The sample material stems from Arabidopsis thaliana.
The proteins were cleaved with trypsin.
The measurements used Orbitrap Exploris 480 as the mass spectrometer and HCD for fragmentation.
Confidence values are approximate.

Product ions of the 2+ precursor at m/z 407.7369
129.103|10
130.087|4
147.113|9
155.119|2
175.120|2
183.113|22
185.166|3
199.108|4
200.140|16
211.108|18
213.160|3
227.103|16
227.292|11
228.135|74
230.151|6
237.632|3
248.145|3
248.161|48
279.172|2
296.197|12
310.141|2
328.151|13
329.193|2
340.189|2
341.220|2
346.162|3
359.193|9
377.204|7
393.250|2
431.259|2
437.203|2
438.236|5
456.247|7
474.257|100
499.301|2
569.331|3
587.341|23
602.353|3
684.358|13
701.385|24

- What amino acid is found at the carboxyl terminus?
  Lysine, i.e. K.

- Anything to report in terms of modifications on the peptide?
  Negative.

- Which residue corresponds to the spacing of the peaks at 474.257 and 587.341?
  Gap 113.084: leucine or isoleucine (L/I), residue mass 113.084.

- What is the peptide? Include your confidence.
  - LNIPETK (prob. 99%)

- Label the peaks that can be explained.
    474.26 y4
  228.14 b2
  248.16 y2
  701.39 y6
  587.34 y5
  211.11 b2-NH3
  200.14 a2
  227.10 PE internal
  684.36 y6-NH3
  328.15 PET internal
  129.10 y1-H2O
  359.19 y3-H2O
  147.11 y1
  377.20 y3
  456.25 y4-H2O
  230.15 y2-H2O
  130.09 y1-NH3
  199.11 PE-CO internal
  237.63 y4++
  569.33 y5-H2O
  341.22 b3
  310.14 PET-H2O internal
  340.19 IPE internal

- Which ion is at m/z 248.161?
  That peak, m/z 248.161, is y2: the last 2 residues (TK), charge 1+.

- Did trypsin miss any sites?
  No missed sites.

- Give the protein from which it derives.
  Delta-1-pyrroline-5-carboxylate synthase B (P5CSB, P54888), residues 585 to 591 (not unique: other genes encoding it, 2).

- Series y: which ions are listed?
  y1, y2, y3, y4, y5 and y6.